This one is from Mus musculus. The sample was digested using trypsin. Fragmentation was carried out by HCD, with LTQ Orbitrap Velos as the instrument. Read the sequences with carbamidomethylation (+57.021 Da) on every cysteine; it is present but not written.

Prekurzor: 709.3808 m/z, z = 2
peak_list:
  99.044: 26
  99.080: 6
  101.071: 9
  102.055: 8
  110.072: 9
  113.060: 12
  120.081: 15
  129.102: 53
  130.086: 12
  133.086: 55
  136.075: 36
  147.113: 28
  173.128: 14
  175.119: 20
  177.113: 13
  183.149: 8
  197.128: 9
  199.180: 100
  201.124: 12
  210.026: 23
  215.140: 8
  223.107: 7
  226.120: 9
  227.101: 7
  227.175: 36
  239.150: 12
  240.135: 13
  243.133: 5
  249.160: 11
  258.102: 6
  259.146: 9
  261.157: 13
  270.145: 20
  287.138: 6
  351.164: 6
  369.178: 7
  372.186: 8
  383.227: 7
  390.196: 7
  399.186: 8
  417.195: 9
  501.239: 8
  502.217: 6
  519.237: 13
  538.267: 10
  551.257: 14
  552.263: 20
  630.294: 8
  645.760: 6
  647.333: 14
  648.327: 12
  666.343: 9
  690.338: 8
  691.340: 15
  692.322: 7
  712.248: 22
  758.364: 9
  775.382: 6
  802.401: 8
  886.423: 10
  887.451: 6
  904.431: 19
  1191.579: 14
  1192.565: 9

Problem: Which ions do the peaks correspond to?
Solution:
147.113 y1 +K
261.157 y2 +N
390.196 y3 +E
519.237 y4 +E
647.333 y5 +K
775.382 y6 +Q
904.431 y7 +E
1191.579 y10 +SSI
227.175 b2 +II
129.102 y1-H2O
130.086 y1-NH3
372.186 y3-H2O
502.217 y4-NH3
758.364 y6-NH3
886.423 y7-H2O
383.227 b4-H2O
199.180 a2
417.195 int(SSIE)
101.071 immonium Q
102.055 immonium E

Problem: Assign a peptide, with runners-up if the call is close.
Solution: IISSIEQKEENK (secure, 99%)

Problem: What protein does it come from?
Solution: 14-3-3 protein epsilon (Ywhae, P62259), residues 62 to 73.

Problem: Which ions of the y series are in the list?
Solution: y1, y2, y3, y4, y5, y6, y7 and y10.